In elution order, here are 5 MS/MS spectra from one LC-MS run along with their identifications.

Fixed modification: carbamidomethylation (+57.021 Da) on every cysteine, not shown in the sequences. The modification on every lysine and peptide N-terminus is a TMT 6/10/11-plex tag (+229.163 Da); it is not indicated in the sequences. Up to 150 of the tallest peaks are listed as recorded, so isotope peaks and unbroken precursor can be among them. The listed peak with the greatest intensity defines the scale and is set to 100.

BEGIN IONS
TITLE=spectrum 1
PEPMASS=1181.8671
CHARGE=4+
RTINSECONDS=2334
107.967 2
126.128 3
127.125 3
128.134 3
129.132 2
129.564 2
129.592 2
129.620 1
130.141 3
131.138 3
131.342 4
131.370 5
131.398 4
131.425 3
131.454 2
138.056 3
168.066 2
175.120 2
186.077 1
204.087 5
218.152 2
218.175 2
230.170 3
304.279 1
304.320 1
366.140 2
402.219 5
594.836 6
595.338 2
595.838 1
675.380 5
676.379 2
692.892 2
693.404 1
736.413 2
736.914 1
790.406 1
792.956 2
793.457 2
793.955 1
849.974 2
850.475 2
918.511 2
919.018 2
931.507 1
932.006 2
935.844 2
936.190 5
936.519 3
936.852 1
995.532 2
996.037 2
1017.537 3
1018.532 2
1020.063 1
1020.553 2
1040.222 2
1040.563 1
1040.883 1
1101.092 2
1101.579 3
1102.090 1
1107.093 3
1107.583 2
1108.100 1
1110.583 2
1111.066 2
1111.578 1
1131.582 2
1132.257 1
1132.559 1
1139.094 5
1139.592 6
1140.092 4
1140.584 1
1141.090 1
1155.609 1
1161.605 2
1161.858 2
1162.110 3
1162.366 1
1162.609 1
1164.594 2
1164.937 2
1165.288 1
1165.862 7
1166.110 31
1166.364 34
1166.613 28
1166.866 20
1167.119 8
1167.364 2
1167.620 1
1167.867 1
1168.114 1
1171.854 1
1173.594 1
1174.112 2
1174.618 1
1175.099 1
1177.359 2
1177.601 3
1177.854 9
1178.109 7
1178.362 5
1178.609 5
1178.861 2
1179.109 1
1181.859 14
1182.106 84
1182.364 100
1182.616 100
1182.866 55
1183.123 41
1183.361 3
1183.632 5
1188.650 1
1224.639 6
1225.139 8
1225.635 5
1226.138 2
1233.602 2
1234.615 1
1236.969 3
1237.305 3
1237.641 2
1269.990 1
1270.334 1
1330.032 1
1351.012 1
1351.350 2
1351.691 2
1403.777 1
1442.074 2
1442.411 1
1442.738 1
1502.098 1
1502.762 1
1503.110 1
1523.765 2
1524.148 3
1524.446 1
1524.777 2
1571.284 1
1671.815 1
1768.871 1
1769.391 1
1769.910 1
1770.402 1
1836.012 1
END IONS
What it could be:
1. GDSPASSKPVSINYQTEIDKPSQM(+15.99)QVTDVQDNSISVR: very strong, 99%
Chemical formula: C192[13C]12H334N51[15N]3O71S | Mass error: +3.7 ppm | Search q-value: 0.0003 | Organism: Rattus norvegicus | Measured neutral mass: 4723.439 Da
Fragment ions: 126.128 is reporter ion; 127.125 is reporter ion; 128.134 is reporter ion; 129.132 is reporter ion; 130.141 is reporter ion; 131.138 is reporter ion; 175.120 is y1; 230.170 is tag ion; 402.219 is b2; 594.836 is b8(2+); 595.338 is b8(2+)+i; 595.838 is b8(2+)+2i; 675.380 is y6; 676.379 is y6+i; 692.892 is b10(2+); 736.413 is b11(2+); 736.914 is b11(2+)+i; 790.406 is y7; 792.956 is b12(2+); 793.457 is b12(2+)+i; 793.955 is b12(2+)+2i; 849.974 is b13(2+); 850.475 is b13(2+)+i; 931.507 is b14(2+); 932.006 is b14(2+)+i; 935.844 is b20(3+); 995.532 is b15(2+); 996.037 is b15(2+)+i; 1017.537 is y9; 1018.532 is y9+i; 1101.579 is b17-H2O(2+); 1102.090 is b17-H2O(2+)+i; 1107.093 is y18-CH4SO(2+); 1110.583 is b17(2+); 1131.582 is b25(3+); 1132.559 is y10; 1139.094 is y18(2+); 1139.592 is y18(2+)+i; 1140.092 is y18(2+)+2i; 1140.584 is y18(2+)+3i; 1165.862 is precursor-CH4SO(4+); 1166.110 is precursor-CH4SO(4+)+i; 1166.364 is precursor-CH4SO(4+)+2i; 1166.613 is precursor-CH4SO(4+)+3i; 1177.359 is precursor-H2O(4+); 1177.601 is precursor-NH3(4+); 1177.854 is precursor-NH3(4+)+i; 1178.109 is precursor-NH3(4+)+2i; 1178.362 is precursor-NH3(4+)+3i; 1181.859 is precursor(4+); 1188.650 is b8; 1224.639 is b19(2+); 1225.139 is b19(2+)+i; 1225.635 is b19(2+)+2i; 1226.138 is b19(2+)+3i; 1233.602 is y11; 1234.615 is y11+i; 1768.871 is y29(2+)

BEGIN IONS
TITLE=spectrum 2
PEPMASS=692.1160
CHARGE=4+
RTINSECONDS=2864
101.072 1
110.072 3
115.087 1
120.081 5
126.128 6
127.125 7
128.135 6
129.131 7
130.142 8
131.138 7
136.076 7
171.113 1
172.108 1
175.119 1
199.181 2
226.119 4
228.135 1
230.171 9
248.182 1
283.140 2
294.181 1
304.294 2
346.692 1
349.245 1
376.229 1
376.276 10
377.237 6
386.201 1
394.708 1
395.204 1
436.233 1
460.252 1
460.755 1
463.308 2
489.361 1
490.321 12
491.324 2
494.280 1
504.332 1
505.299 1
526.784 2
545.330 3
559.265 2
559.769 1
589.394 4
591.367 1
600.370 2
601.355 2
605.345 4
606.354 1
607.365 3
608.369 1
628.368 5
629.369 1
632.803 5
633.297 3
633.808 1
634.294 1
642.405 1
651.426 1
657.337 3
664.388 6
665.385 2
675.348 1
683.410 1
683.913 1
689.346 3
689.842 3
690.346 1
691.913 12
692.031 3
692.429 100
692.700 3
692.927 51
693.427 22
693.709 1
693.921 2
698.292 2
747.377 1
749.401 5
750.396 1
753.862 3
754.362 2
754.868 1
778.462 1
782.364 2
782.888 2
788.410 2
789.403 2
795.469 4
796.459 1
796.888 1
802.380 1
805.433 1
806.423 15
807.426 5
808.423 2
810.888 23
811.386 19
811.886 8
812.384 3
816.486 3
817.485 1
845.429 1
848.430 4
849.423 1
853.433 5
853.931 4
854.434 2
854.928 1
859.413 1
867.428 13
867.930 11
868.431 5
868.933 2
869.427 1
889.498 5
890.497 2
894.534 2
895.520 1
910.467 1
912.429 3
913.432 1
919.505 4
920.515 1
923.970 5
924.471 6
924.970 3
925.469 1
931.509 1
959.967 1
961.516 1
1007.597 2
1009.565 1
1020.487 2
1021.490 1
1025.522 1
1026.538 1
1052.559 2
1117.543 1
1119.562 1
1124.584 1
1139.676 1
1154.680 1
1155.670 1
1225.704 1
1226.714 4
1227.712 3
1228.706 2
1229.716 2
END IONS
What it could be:
1. RDENVCNFLEGGLLIGGSDNK: very strong, 99%
Chemical formula: C112[13C]8H195N31[15N]2O39S | Mass error: +4.7 ppm | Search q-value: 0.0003 | Organism: Rattus norvegicus | Measured neutral mass: 2764.435 Da
Fragment ions: 120.081 is imm. F; 126.128 is reporter ion; 127.125 is reporter ion; 128.135 is reporter ion; 129.131 is reporter ion; 130.142 is reporter ion; 131.138 is reporter ion; 171.113 is int. GL; 228.135 is int. GGL; 230.171 is tag ion; 346.692 is y4(2+); 376.276 is y1; 394.708 is y6-H2O(2+); 395.204 is y6-NH3(2+); 460.252 is y7(2+); 460.755 is y7(2+)+i; 490.321 is y2; 491.324 is y2+i; 559.265 is b7(2+); 559.769 is b7(2+)+i; 605.345 is y3; 632.803 is b8(2+); 675.348 is y4-NH3; 689.346 is b9(2+); 689.842 is b9(2+)+i; 690.346 is b9(2+)+2i; 749.401 is y5; 753.862 is b10(2+); 754.362 is b10(2+)+i; 754.868 is b10(2+)+2i; 782.364 is b11(2+); 788.410 is y6-H2O; 789.403 is y6-NH3; 802.380 is b12-NH3(2+); 806.423 is y6; 807.426 is y6+i; 808.423 is y6+2i; 810.888 is b12(2+); 811.386 is b12(2+)+i; 811.886 is b12(2+)+2i; 812.384 is b12(2+)+3i; 867.428 is b13(2+); 867.930 is b13(2+)+i; 868.431 is b13(2+)+2i; 868.933 is b13(2+)+3i; 919.505 is y7; 920.515 is y7+i; 923.970 is b14(2+); 924.471 is b14(2+)+i; 924.970 is b14(2+)+2i; 925.469 is b14(2+)+3i; 1117.543 is b7

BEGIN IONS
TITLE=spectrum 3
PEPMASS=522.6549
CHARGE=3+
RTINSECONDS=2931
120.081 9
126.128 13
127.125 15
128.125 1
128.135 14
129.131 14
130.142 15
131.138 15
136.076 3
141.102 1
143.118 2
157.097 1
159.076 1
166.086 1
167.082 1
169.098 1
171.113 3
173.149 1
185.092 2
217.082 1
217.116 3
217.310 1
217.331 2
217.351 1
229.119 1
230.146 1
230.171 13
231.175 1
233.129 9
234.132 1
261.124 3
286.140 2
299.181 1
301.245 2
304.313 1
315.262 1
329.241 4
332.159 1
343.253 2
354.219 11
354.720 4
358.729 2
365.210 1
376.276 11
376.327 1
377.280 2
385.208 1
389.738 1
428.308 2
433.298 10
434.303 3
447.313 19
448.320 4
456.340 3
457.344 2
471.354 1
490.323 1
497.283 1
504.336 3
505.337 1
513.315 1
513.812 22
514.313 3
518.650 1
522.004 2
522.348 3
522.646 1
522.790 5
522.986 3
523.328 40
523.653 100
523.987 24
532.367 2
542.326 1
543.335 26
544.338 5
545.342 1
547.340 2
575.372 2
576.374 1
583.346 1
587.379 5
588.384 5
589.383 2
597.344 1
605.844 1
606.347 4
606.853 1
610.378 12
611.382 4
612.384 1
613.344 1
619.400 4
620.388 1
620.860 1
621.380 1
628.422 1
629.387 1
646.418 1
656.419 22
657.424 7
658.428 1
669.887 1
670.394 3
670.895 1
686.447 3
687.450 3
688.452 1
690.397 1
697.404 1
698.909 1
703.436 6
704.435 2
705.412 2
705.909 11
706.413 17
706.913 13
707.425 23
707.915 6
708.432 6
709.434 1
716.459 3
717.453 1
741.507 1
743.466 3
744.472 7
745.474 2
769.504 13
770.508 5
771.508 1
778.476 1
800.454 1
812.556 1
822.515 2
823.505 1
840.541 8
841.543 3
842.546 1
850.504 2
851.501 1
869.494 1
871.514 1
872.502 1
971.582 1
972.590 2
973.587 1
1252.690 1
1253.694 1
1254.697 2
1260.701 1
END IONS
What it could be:
1. IGFVGFPSVGK: strong, 90%
Chemical formula: C70[13C]8H122N14[15N]2O17 | Mass error: +2.9 ppm | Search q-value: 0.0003 | Organism: Rattus norvegicus | Measured neutral mass: 1564.943 Da
Fragment ions: 120.081 is imm. F; 126.128 is reporter ion; 127.125 is reporter ion; 128.125 is reporter ion; 128.135 is reporter ion; 129.131 is reporter ion; 130.142 is reporter ion; 131.138 is reporter ion; 230.171 is tag ion; 231.175 is tag ion+i; 315.262 is a1; 343.253 is b1; 358.729 is y5(2+); 376.276 is y1; 377.280 is y1+i; 433.298 is y2; 434.303 is y2+i; 532.367 is y3; 547.340 is b3; 619.400 is y4; 646.418 is b4; 703.436 is b5; 704.435 is b5+i; 716.459 is y5; 850.504 is b6; 851.501 is b6+i

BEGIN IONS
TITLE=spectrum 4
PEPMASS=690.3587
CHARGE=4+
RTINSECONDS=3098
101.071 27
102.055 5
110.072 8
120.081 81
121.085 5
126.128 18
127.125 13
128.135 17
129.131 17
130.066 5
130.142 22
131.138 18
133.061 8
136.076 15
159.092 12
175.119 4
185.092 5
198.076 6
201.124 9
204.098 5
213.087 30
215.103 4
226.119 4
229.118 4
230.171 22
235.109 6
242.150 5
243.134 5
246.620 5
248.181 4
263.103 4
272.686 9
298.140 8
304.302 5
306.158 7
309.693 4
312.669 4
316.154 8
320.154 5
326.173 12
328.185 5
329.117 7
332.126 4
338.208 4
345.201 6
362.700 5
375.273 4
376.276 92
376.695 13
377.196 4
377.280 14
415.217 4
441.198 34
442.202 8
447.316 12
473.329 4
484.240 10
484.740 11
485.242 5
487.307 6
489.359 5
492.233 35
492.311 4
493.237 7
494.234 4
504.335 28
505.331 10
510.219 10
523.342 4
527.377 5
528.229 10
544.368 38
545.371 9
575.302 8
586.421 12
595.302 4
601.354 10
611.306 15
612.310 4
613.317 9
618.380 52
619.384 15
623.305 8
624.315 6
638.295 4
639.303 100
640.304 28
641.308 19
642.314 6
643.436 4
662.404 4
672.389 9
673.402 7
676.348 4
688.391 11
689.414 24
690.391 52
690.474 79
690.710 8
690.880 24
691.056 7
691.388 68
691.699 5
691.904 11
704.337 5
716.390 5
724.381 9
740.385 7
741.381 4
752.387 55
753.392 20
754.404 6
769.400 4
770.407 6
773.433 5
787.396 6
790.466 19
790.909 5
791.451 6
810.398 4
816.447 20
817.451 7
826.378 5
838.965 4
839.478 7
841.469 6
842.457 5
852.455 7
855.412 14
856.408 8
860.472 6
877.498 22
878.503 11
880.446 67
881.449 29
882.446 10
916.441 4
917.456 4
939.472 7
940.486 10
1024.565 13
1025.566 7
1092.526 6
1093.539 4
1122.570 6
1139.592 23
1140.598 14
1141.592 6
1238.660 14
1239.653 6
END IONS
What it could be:
1. DM(+15.99)FLQPDLDSLVDFSTANQK: very strong, 99%
Chemical formula: C116[13C]8H194N26[15N]2O40S | Mass error: +4.3 ppm | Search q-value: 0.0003 | Organism: Rattus norvegicus | Measured neutral mass: 2757.406 Da
Fragment ions: 101.071 is imm. Q; 120.081 is imm. F; 121.085 is imm. F+i; 126.128 is reporter ion; 127.125 is reporter ion; 128.135 is reporter ion; 129.131 is reporter ion; 130.142 is reporter ion; 131.138 is reporter ion; 185.092 is int. PD-CO; 201.124 is int. SL; 213.087 is int. PD; 215.103 is int. VD; 226.119 is int. QP; 229.118 is int. DL; 230.171 is tag ion; 235.109 is int. FS; 242.150 is int. LQ; 263.103 is int. DF; 298.140 is int. LDS-H2O; 309.693 is y3(2+); 316.154 is int. LDS; 326.173 is int. PDL; 328.185 is int. LVD; 345.201 is b1; 376.276 is y1; 377.280 is y1+i; 415.217 is int. DSLV; 441.198 is int. PDLD; 442.202 is int. PDLD+i; 487.307 is y2-NH3; 492.233 is b2; 493.237 is b2+i; 504.335 is y2; 528.229 is int. PDLDS; 575.302 is b3-CH4SO; 601.354 is y3-NH3; 611.306 is a3; 612.310 is a3+i; 618.380 is y3; 619.384 is y3+i; 639.303 is b3; 640.304 is b3+i; 641.308 is b3+2i; 642.314 is b3+3i; 672.389 is y4-NH3; 688.391 is b4-CH4SO; 752.387 is b4; 753.392 is b4+i; 773.433 is y5-NH3; 790.466 is y5; 816.447 is b5-CH4SO; 817.451 is b5-CH4SO+i; 852.455 is a5; 860.472 is y6-NH3; 877.498 is y6; 878.503 is y6+i; 880.446 is b5; 881.449 is b5+i; 882.446 is b5+2i; 1024.565 is y7; 1025.566 is y7+i; 1092.526 is b7; 1122.570 is y8-NH3; 1139.592 is y8; 1140.598 is y8+i; 1141.592 is y8+2i; 1238.660 is y9; 1239.653 is y9+i

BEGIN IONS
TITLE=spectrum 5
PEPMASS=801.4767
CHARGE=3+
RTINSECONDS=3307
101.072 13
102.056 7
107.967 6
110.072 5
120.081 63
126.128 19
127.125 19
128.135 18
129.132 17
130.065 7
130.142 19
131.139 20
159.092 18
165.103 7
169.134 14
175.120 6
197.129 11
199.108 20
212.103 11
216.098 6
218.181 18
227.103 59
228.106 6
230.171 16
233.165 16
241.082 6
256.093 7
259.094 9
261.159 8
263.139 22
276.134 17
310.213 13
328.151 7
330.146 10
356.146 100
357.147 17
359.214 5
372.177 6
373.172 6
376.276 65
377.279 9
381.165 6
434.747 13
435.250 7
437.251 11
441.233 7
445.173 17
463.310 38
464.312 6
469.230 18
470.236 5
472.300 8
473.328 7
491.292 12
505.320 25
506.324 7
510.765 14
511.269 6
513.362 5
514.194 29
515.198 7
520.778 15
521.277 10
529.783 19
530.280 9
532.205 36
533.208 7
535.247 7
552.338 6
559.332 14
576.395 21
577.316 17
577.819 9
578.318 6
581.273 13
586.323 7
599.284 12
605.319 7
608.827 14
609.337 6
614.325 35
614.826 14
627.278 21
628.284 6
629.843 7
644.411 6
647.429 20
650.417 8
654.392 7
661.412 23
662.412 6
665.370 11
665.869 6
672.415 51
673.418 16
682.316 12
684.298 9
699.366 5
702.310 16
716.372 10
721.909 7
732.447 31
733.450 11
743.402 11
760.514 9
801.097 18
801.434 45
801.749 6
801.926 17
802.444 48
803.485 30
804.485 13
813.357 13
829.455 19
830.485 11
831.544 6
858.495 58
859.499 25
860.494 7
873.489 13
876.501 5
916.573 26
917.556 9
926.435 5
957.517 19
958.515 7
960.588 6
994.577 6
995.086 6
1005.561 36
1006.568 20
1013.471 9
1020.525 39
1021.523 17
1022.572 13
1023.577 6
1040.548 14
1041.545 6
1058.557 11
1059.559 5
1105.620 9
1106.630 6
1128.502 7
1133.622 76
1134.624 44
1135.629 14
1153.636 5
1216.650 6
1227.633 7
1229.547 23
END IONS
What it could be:
1. SSSPTIAM(+15.99)PVLLEALALSK: strong, 90%
Chemical formula: C102[13C]8H190N22[15N]2O32S | Mass error: +7.3 ppm | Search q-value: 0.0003 | Organism: Rattus norvegicus | Measured neutral mass: 2401.408 Da
Fragment ions: 102.056 is imm. E; 126.128 is reporter ion; 127.125 is reporter ion; 128.135 is reporter ion; 129.132 is reporter ion; 130.142 is reporter ion; 131.139 is reporter ion; 230.171 is tag ion; 376.276 is y1; 377.279 is y1+i; 463.310 is y2; 464.312 is y2+i; 576.395 is y3; 647.429 is y4; 760.514 is y5; 831.544 is y6; 873.489 is b7; 960.588 is y7; 1020.525 is b8; 1021.523 is b8+i; 1216.650 is b10

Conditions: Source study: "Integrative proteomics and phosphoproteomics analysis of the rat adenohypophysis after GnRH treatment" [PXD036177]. Biological source: Rattus norvegicus. enzyme=trypsin. For these measurements the instrument was Q Exactive HF and fragmentation was done by HCD.